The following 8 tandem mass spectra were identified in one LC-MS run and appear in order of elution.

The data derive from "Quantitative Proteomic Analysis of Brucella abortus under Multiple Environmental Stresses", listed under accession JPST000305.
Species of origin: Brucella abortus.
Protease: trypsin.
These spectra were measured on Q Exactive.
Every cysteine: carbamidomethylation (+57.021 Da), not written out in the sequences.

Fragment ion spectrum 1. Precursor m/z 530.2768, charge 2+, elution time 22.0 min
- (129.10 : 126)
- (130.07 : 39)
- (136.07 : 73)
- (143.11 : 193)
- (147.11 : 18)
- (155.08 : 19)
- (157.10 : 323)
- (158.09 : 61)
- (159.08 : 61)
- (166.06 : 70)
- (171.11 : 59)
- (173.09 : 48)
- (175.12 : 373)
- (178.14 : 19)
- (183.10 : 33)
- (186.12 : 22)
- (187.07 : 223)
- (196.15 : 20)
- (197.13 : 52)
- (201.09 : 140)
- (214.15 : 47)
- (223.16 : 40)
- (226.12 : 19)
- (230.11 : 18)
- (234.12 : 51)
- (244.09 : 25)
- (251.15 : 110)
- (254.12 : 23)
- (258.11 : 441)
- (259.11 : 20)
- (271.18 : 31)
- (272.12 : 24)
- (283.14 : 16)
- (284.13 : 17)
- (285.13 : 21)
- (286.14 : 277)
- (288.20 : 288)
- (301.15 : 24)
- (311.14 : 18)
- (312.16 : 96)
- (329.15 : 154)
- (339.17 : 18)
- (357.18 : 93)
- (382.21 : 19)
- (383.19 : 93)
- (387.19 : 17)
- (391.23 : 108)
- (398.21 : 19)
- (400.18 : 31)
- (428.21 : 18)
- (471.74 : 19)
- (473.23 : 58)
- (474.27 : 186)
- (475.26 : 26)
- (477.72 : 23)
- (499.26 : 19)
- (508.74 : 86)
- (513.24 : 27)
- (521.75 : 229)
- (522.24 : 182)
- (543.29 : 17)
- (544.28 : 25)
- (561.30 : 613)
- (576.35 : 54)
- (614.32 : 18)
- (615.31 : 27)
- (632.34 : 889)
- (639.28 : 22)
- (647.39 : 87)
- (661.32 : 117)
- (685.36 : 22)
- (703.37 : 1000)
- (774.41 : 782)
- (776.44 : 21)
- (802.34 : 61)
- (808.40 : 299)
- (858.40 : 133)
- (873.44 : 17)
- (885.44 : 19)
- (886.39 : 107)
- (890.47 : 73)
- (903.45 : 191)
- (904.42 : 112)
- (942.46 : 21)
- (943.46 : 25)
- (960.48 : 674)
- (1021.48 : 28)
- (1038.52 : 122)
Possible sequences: {"VGEAAASGELR": "99%"}
Species: Brucella abortus
Order not shown by the fragments: G8-E9
Assignments:
- y7, 703.37
- y6, 632.34
- y8, 774.41
- y10, 960.48
- y5, 561.30
- y1, 175.12
- b2, 157.10
- y2, 288.20
- b3, 286.14
- int(GE), 187.07
- y9, 903.45
- y4, 474.27
- int(EA), 201.09
- a2, 129.10
- b4, 357.18
- int(AS), 159.08
- y1-NH3, 158.09
- int(EA-CO), 173.09
- y2-NH3, 271.18
- y6-NH3, 615.31
- y5-NH3, 544.28
- y10-NH3, 943.46
- int(EAA), 272.12
- int(AAAS), 301.15
- int(EAA-H2O), 254.12
- y7-H2O, 685.36
- b10, 885.44
- y10-H2O²⁺, 471.74
- int(AAS), 230.11
- b5, 428.21
- y6-H2O, 614.32
- y5-H2O, 543.29
- int(SGEL), 387.19

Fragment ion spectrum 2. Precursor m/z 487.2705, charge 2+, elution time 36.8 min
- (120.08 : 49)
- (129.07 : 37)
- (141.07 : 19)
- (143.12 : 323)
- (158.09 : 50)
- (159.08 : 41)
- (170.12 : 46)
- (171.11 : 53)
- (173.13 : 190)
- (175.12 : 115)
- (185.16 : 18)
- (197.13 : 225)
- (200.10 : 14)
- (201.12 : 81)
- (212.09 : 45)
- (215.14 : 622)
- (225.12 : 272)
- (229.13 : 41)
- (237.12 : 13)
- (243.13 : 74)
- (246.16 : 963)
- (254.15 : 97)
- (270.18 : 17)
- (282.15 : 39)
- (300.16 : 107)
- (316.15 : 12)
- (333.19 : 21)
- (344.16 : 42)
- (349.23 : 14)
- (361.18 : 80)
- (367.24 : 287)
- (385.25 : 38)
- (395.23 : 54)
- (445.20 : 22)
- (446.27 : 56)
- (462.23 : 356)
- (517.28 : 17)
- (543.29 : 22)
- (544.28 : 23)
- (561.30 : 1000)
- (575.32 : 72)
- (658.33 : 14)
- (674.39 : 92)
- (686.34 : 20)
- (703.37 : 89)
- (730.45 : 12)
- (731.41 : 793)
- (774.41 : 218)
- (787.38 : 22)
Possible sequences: {"ELGIVTDAR": "99%"}
Species: Brucella abortus
Order not shown by the fragments: E1-L2
Assignments:
- y5, 561.30
- y2, 246.16
- y7, 731.41
- a2, 215.14
- y4, 462.23
- int(LG-CO), 143.12
- b2-H2O, 225.12
- y1, 175.12
- b3, 300.16
- y6, 674.39
- y3, 361.18
- b2, 243.13
- b4-H2O, 395.23
- int(LG), 171.11
- y1-NH3, 158.09
- y3-NH3, 344.16
- y2-NH3, 229.13
- b3-H2O, 282.15
- y5-NH3, 544.28
- y5-H2O, 543.29
- y4-NH3, 445.20
- int(GIV), 270.18
Likely co-fragmented peptide: SLAQEIASR (2+), giving b2 201.12, y3 333.19, y4 446.27, y5 575.32, y6 703.37, y7 774.41

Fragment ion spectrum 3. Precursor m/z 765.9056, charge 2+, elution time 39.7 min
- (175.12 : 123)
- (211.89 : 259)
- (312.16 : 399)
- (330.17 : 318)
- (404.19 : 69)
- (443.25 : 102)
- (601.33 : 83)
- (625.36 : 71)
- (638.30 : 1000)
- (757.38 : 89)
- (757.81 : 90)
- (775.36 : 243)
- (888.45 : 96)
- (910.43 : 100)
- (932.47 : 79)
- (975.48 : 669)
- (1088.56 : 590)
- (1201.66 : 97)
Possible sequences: {"ESLIISLHPHNDR": "99%"}
Species: Brucella abortus
Order not shown by the fragments: E1-L3, P9-H10, N11-D12
Assignments:
- y5, 638.30
- y8, 975.48
- y9, 1088.56
- b3-H2O, 312.16
- b3, 330.17
- y6, 775.36
- y1, 175.12
- b4, 443.25
- y7, 888.45
- y10²⁺, 601.33
- b6-H2O, 625.36
- y3, 404.19

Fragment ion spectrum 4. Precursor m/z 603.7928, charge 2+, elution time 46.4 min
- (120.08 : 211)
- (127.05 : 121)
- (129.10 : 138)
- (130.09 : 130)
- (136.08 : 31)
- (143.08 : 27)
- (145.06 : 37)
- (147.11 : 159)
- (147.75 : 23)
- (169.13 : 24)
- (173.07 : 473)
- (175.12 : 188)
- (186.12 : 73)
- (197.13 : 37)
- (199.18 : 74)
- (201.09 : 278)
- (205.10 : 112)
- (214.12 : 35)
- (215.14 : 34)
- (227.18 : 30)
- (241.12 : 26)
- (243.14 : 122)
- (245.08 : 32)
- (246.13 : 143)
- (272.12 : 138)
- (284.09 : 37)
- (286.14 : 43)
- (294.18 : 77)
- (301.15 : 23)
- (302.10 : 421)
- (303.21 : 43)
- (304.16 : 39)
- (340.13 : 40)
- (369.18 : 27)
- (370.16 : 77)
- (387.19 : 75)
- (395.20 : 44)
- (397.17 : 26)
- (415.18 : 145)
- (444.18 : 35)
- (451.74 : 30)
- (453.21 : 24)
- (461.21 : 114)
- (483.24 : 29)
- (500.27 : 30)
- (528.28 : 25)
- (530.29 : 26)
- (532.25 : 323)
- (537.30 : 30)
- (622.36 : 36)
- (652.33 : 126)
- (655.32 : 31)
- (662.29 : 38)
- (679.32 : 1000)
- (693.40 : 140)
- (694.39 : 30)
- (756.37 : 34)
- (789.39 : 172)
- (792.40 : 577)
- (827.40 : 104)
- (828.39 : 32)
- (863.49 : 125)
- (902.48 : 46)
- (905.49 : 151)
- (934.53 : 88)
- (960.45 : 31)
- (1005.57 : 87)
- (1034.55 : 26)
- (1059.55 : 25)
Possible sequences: {"GDELLFANGDR": "99%"}
Species: Brucella abortus
Order not shown by the fragments: G1-E3, N8-D10
Assignments:
- y6, 679.32
- y7, 792.40
- b3, 302.10
- y5, 532.25
- imm. F, 120.08
- y1, 175.12
- y8, 905.49
- b4, 415.18
- int(EL), 243.14
- y4, 461.21
- a4, 387.19
- int(LL-CO), 199.18
- y6-NH3, 662.29
- b3-H2O, 284.09
- a2, 145.06
- y4-NH3, 444.18
- int(EL-CO), 215.14
- int(DE), 245.08
- int(LL), 227.18
- b4-H2O, 397.17
Likely co-fragmented peptide: AEAAGIATQVFK (2+), giving y1 147.11, b2 201.09, b3 272.12, y2 294.18, y5 622.36, y10 1005.57, b11 1059.55

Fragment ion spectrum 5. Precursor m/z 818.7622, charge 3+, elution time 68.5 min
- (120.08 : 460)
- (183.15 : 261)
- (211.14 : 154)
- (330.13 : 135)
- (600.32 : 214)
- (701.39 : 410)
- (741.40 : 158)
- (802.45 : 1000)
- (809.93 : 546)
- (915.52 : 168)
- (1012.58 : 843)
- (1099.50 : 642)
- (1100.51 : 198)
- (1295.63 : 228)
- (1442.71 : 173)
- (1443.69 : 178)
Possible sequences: {"LLDAAEHYDAPVFPITGGDLLAR": "90%"}
Species: Brucella abortus
Order not shown by the fragments: L1-A10, P11-V12, G17-R23
Assignments:
- y8, 802.45
- y10, 1012.58
- b10, 1099.50
- imm. F, 120.08
- y7, 701.39
- int(PI-CO), 183.15
- b12, 1295.63
- b13, 1442.71
- y9, 915.52
- int(PI), 211.14

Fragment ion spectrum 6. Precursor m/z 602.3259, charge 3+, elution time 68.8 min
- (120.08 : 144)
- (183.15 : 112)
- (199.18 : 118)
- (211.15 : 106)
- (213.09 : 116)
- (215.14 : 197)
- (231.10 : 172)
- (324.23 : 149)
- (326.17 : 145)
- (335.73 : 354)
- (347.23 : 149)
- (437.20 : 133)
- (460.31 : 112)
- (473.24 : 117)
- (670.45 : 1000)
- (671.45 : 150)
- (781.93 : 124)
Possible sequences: {"EITEFLDSAEPLIVTK": "90%"}
Species: Brucella abortus
Order not shown by the fragments: E1-I2, T3-E10, P11-L12, V14-K16
Assignments:
- y6, 670.45
- y6²⁺, 335.73
- a2, 215.14
- int(TE), 231.10
- int(PLI), 324.23
- y3, 347.23
- b3-H2O, 326.17
- imm. F, 120.08
- y14²⁺, 781.93
- int(TE-H2O), 213.09
- y4, 460.31
- int(PL-CO), 183.15
- int(PL), 211.15

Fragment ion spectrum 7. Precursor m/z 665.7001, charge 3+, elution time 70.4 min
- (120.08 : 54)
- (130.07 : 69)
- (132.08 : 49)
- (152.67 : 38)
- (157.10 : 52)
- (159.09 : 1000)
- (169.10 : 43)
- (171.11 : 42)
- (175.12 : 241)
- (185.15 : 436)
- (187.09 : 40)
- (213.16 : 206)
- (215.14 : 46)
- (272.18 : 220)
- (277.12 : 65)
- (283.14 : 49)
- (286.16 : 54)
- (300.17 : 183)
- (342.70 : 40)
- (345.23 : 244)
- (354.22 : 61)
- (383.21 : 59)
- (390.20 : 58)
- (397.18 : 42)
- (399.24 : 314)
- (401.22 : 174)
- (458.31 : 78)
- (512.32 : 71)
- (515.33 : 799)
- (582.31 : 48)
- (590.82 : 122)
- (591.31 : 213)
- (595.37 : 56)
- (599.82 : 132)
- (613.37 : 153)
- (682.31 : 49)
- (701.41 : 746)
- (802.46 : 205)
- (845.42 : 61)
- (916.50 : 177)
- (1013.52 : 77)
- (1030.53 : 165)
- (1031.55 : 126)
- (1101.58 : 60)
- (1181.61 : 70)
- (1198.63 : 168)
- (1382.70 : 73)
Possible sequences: {"IVWLTPSPANNTWGIAVR": "99%"}
Species: Brucella abortus
Order not shown by the fragments: I1-V2, P6-S7, A16-V17
Assignments:
- imm. W, 159.09
- y5, 515.33
- y6, 701.41
- b3, 399.24
- y3, 345.23
- y1, 175.12
- int(WL-CO), 272.18
- y11-NH3²⁺, 591.31
- b2, 213.16
- y7, 802.46
- int(WL), 300.17
- y8, 916.50
- int(WLT), 401.22
- y11, 1198.63
- y9, 1030.53
- b5, 613.37
- y11²⁺, 599.82
- y11-H2O²⁺, 590.82
- y4, 458.31
- y9-NH3, 1013.52
- y13, 1382.70
- b4, 512.32
- y11-NH3, 1181.61
- y10, 1101.58
- int(WLT-H2O), 383.21
- b5-H2O, 595.37
- int(VW), 286.16
- int(PAN), 283.14
- int(LT), 215.14
- int(PA), 169.10
- int(GI), 171.11
- y6-NH3²⁺, 342.70

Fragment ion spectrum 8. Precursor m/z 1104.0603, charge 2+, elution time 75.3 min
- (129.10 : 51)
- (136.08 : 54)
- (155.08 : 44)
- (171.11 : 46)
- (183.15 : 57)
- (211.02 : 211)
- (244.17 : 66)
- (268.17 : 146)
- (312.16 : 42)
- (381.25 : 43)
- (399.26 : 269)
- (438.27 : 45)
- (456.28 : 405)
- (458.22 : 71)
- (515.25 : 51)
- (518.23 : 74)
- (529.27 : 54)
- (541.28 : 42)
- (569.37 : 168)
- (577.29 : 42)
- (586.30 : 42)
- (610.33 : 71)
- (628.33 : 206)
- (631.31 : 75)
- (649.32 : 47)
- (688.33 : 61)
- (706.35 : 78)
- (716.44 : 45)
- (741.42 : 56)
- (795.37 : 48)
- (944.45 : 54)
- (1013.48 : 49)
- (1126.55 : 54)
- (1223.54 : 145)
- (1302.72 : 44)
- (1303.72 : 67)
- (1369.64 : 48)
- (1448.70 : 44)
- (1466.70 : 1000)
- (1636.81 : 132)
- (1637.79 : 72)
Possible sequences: {"AVITDAGLPGADLAFMSGFEPK": "90%"}
Species: Brucella abortus
Order not shown by the fragments: A1-V2, I3-A6, G10-D12, A14-F15, M16-S17, G18-E20, P21-K22
Assignments:
- y14, 1466.70
- b7, 628.33
- int(GLP), 268.17
- y16, 1636.81
- b7-H2O, 610.33
- y2, 244.17
- b8, 741.42
- y10, 1126.55
- y1-H2O, 129.10
- y9, 1013.48
- y13, 1369.64
- y7, 795.37
- b2, 171.11
- int(PG), 155.08
- y14-H2O, 1448.70
- y5, 577.29